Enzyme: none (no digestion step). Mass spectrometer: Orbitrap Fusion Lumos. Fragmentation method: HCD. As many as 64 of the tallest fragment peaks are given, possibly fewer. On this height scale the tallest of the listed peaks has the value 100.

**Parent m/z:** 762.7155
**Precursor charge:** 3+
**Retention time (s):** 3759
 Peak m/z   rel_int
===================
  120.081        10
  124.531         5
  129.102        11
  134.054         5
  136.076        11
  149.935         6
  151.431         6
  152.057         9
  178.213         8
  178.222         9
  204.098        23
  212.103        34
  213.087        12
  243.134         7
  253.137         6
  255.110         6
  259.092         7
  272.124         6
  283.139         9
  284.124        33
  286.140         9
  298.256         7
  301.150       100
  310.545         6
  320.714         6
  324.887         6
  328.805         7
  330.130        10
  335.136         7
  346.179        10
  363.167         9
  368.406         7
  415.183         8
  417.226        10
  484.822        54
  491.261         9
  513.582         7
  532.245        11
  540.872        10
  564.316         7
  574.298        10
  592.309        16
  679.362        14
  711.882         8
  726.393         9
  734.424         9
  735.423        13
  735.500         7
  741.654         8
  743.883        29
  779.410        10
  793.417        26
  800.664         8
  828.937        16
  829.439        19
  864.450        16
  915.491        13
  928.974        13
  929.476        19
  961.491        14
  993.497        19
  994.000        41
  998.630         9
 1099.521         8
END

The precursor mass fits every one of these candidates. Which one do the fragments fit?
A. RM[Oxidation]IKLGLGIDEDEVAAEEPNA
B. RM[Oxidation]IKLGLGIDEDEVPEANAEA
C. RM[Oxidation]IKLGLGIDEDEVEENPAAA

The answer is A. b and y ions matched: 10 for A, 5 for B and 5 for C.

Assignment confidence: secure
Peak assignments:
y2: 204.10
y3: 301.15
b3: 417.23
b12++: 679.36
b13++: 743.88
b14++: 793.42
b15++: 828.94
b16++: 864.45
b17++: 928.97
b18++: 993.50
y3-H2O: 283.14
y3-NH3: 284.12
internal-AAE: 272.12
internal-GID: 286.14
internal-AEE: 330.13
internal-GIDE: 415.18
b15++ isotope: 829.44
b17++ isotope: 929.48
b18++ isotope: 994.00